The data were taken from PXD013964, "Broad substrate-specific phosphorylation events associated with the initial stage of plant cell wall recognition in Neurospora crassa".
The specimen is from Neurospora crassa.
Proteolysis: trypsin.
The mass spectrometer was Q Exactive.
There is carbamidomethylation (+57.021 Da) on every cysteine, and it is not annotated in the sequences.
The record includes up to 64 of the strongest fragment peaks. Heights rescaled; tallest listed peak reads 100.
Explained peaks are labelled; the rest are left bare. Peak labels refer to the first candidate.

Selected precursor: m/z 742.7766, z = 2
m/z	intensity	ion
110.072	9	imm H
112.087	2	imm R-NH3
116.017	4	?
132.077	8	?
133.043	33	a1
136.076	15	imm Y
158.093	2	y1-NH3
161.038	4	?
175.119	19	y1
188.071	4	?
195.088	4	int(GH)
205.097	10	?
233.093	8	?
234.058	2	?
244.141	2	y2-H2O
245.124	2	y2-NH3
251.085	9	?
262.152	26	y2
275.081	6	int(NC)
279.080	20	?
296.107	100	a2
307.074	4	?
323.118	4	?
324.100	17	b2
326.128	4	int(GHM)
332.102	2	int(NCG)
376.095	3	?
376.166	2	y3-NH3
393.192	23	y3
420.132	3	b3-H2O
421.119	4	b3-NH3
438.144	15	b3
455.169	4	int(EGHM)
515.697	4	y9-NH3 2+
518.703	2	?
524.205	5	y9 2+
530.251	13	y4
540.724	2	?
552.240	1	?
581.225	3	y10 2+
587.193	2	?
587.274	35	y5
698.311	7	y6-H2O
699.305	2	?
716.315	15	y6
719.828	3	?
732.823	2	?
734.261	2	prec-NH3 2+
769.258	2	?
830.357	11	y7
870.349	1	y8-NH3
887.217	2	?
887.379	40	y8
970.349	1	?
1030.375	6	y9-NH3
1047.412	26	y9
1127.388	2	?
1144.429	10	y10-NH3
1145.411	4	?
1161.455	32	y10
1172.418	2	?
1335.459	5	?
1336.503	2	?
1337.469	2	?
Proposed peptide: CYNCGNEGHMSR
Confidence: confident
Modified residues: only the fixed ones
Formula: C56H85N21O21S3
Mass error: -0.3 ppm
Matched intensity: 81%
Bonds covered: 10 of 11
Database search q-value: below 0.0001
Species: Neurospora crassa
Precursor neutral mass: 1483.539 Da
Residues whose order the peaks leave open: C1-Y2